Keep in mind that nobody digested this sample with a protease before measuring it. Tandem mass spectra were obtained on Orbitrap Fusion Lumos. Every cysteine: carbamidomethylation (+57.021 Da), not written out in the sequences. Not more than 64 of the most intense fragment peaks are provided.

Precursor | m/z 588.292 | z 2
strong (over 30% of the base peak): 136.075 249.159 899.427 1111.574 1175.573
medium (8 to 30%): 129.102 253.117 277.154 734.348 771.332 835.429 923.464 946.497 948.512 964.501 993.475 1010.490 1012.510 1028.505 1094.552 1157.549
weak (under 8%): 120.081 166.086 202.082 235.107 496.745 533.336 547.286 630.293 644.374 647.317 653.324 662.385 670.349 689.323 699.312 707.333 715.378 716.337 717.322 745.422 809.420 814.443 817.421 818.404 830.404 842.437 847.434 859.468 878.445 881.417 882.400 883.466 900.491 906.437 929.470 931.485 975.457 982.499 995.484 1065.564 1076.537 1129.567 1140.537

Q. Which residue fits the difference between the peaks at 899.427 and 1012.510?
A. The residue mass of leucine or isoleucine (L/I) is 113.084, which matches the gap of 113.083.

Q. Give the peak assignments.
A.
166.086	y1 +F
253.117	y2 +S
771.332	y6
899.427	y7 +K
1012.510	y8 +L
277.154	b2 +YL
662.385	b5 +KKE
809.420	b6 +M[Oxidation]
923.464	b7 +N
1010.490	b8 +S
235.107	y2-18
707.333	y6-64
835.429	y7-64
881.417	y7-18
882.400	y7-17
948.512	y8-64
995.484	y8-17
644.374	b5-18
745.422	b6-64
859.468	b7-64
906.437	b7-17
946.497	b8-64
993.475	b8-17
496.745	b8-18^2
249.159	a2
982.499	a8
1175.573	p
202.082	int(NS)
120.081	F immonium
136.075	Y immonium

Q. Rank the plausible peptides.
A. YLKKEM[Oxidation]NSF [near certain]